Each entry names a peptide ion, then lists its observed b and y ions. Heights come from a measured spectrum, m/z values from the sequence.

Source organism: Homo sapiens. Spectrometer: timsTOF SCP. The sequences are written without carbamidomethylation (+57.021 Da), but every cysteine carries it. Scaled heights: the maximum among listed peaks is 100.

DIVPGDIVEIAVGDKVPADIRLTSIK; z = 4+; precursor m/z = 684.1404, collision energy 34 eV
328.187[95] <b3>,
347.229[68] <y3>,
415.777[100] <y7^2>,
448.277[34] <y4>,
482.261[82] <b5>,
557.335[23] <y10^2>,
606.869[95] <y11^2>,
898.536[47] <y17^2>,
1113.663[47] <y10>

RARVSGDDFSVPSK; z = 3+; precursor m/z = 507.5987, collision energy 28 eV
234.145[42] <y2>,
331.198[76] <y3>,
371.701[100] <b7^2>,
429.215[41] <b8^2>,
502.749[45] <b9^2>,
517.298[4] <y5>,
546.265[36] <b10^2>,
595.799[29] <b11^2>,
644.326[53] <b12^2>,
647.325[17] <y12^2>,
664.366[22] <y6>,
687.842[29] <b13^2>,
857.422[18] <b8>

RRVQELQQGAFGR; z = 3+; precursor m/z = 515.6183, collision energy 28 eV
379.209[36] <y3>,
455.764[61] <b7^2>,
507.267[36] <y5>,
519.794[5] <b8^2>,
548.305[56] <b9^2>,
567.289[100] <y10^2>,
583.823[87] <b10^2>,
635.326[47] <y6>,
763.385[54] <y7>,
876.469[33] <y8>

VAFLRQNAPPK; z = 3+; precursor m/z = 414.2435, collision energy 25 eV
244.166[45] <y2>,
341.218[64] <y3>,
412.255[61] <y4>,
462.275[60] <y8^2>,
526.298[48] <y5>,
535.809[36] <y9^2>,
571.327[100] <y10^2>,
654.357[51] <y6>,
923.542[17] <y8>

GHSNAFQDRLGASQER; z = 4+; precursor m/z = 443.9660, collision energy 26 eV
304.162[61] <y2>,
396.163[42] <b4>,
432.220[46] <y3>,
458.752[76] <y8^2>,
467.200[100] <b5>,
516.265[69] <y9^2>,
519.252[34] <y4>,
580.294[62] <y10^2>,
647.311[42] <y6>,
653.829[61] <y11^2>,
760.395[40] <y7>

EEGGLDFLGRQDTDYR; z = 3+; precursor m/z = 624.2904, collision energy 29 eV
338.182[98] <y2>,
373.135[23] <b4>,
453.209[65] <y3>,
505.736[100] <y8^2>,
562.278[85] <y9^2>,
635.812[82] <y10^2>,
693.326[63] <y11^2>,
806.889[72] <y14^2>

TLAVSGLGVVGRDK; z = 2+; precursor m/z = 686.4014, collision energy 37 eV
286.176[66] <b3>,
385.245[94] <b4>,
472.277[65] <b5>,
475.262[75] <y4>,
529.298[72] <b6>,
574.331[76] <y5>,
673.399[82] <y6>,
699.404[51] <b8>,
730.421[100] <y7>,
798.472[52] <b9>,
843.505[50] <y8>,
900.526[51] <y9>,
987.558[40] <y10>,
1086.627[41] <y11>,
1157.664[27] <y12>

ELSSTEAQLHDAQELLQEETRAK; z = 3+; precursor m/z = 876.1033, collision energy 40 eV
330.166[26] <b3>,
374.251[100] <y3>,
417.198[62] <b4>,
431.225[87] <y7^2>,
475.299[63] <y4>,
487.767[65] <y8^2>,
647.288[65] <b6>,
708.378[53] <y12^2>,
733.384[19] <y6>,
834.421[99] <y14^2>,
846.384[58] <b8>,
861.442[61] <y7>,
883.434[61] <b16^2>,
890.963[86] <y15^2>,
954.992[34] <y16^2>,
974.527[75] <y8>,
990.511[66] <y17^2>,
1087.611[45] <y9>,
1105.556[34] <y19^2>,
1149.072[39] <y20^2>,
1192.588[54] <y21^2>,
1216.653[15] <y10>

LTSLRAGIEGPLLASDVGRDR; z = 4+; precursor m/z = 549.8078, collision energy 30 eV
301.672[63] <y5^2>,
350.211[100] <b7^2>,
494.762[67] <y9^2>,
602.337[37] <y5>,
628.341[71] <y12^2>,
699.415[61] <b7>,
812.499[36] <b8>,
998.563[52] <b10>

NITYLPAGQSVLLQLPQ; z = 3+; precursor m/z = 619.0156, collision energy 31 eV
244.129[60] <y2>,
329.182[100] <b3>,
357.213[8] <y3>,
492.245[44] <b4>,
598.356[70] <y5>,
605.329[59] <b5>,
1045.531[17] <b10>

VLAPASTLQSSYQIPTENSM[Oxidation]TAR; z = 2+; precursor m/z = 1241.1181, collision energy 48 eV
494.239[77] <y4>,
581.271[99] <y5>,
695.314[68] <y6>,
881.509[91] <b9>,
1022.457[32] <y9>,
1055.573[12] <b11>,
1459.779[100] <b14>

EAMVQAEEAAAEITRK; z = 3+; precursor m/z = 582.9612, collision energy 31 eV
201.087[42] <b2>,
303.214[25] <y2>,
332.127[37] <b3>,
394.735[57] <y7^2>,
404.262[25] <y3>,
431.196[25] <b4>,
494.775[37] <y9^2>,
517.346[42] <y4>,
559.254[23] <b5>,
559.296[24] <y10^2>,
594.815[25] <y11^2>,
630.292[20] <b6>,
646.388[26] <y5>,
658.844[100] <y12^2>,
708.378[67] <y13^2>,
717.425[28] <y6>,
759.334[45] <b7>,
773.898[36] <y14^2>,
788.462[35] <y7>,
859.500[35] <y8>,
888.377[19] <b8>,
959.414[29] <b9>,
988.542[36] <y9>,
1117.585[10] <y10>,
1188.622[48] <y11>